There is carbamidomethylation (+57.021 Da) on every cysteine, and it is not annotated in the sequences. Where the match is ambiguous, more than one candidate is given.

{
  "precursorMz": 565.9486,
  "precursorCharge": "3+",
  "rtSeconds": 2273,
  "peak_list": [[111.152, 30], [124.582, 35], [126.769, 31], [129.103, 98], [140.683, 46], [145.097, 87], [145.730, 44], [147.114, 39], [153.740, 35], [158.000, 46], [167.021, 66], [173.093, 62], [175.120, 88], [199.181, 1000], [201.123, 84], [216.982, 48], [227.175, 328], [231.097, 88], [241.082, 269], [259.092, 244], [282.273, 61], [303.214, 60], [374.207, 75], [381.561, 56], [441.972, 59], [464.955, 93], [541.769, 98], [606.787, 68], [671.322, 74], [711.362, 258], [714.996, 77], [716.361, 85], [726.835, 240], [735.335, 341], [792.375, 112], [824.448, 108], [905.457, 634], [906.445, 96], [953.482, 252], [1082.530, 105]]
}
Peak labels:
m/z 175.120: y1 +R
m/z 303.214: y2 +K
m/z 711.362: y5 +NYM
m/z 824.448: y6 +I
m/z 953.482: y7 +E
m/z 1082.530: y8 +E
m/z 541.769: y8^2
m/z 735.335: y11^2 +EEE
m/z 227.175: b2 +II
m/z 199.181: a2
m/z 231.097: int. EE-CO
m/z 241.082: int. EE-H2O
m/z 259.092: int. EE
Match: IIEEEEEINYMKR
Certainty: 99%
Close rivals: none found
Modified residues: none | Theoretical neutral mass: 1694.8185 Da | Explained intensity: 57% | Bond coverage: 7 of 12 | Protein: Iodotyrosine deiodinase 1 (IYD, Q6PHW0) | Species: Homo sapiens | Precursor neutral mass: 1694.824 Da

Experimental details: This one is from Homo sapiens. The digest was prepared with trypsin. Peptide fragmentation: HCD.